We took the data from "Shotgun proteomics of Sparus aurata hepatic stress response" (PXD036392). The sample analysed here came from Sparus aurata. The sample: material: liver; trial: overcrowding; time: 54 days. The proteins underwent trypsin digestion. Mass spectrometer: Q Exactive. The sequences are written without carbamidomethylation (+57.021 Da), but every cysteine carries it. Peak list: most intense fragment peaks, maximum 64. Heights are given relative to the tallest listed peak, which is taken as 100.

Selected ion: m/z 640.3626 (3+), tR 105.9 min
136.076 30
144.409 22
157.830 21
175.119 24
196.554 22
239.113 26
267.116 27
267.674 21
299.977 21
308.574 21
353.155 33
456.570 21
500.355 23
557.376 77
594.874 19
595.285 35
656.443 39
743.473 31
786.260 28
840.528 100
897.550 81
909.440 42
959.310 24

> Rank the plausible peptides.
THNLEISGGLGPSVGLVLR, very strong, 99%

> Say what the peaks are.
175.12  y(1)
239.11  b(2)
353.16  b(3)
500.36  y(4)
557.38  y(5)
595.29  b(5)
656.44  y(6)
743.47  y(7)
840.53  y(8)
897.55  y(9)
909.44  b(9)

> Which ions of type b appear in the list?
b2, b3, b5 and b9.

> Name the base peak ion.
Ion y(8) is the peak at m/z 840.528: the last 8 residues (PSVGLVLR), charge 1+.